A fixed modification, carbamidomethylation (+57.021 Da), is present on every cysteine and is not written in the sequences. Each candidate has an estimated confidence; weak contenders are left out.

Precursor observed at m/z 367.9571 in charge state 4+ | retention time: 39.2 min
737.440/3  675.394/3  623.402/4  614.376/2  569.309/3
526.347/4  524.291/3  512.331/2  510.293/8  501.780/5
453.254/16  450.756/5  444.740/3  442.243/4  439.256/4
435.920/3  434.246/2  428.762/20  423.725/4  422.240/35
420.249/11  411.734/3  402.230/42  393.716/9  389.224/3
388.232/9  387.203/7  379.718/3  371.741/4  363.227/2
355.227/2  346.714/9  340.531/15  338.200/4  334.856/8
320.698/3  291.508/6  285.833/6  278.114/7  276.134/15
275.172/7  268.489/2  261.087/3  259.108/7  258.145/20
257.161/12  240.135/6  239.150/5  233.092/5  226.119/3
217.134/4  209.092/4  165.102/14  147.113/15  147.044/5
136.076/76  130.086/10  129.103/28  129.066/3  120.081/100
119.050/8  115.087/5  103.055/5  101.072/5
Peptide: YNKLRQPFFQK (0.99)
Formula: C70H105N19O16
Mass error: +0.4 ppm
Annotation:
ion	m/z
Q immonium	101.07
F immonium	120.08
y1-18	129.10
y1-17	130.09
Y immonium	136.08
y1	147.11
QP internal	226.12
y2-18	257.16
y2-17	258.15
b2-17	261.09
b6^3+	268.49
y2	275.17
FQ internal	276.13
b2	278.11
b5^2+	338.20
b6-17^2+	393.72
b6^2+	402.23
y3	422.24
y10^3+	435.92
b7-17^2+	442.24
b7^2+	450.76
NKLR internal	512.33
b8^2+	524.29
KLRQ internal	526.35
y4	569.31
b5	675.39

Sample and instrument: The biological material was derived from Homo sapiens. Sample conditions: strain: K562; material: cytoplasmic fraction; extract: total protein; method: nanoLC-MS/MS Q Exactive Plus, data-dependent; fraction: unfractionated. The proteins underwent trypsin digestion. The experiment used HCD for fragmentation.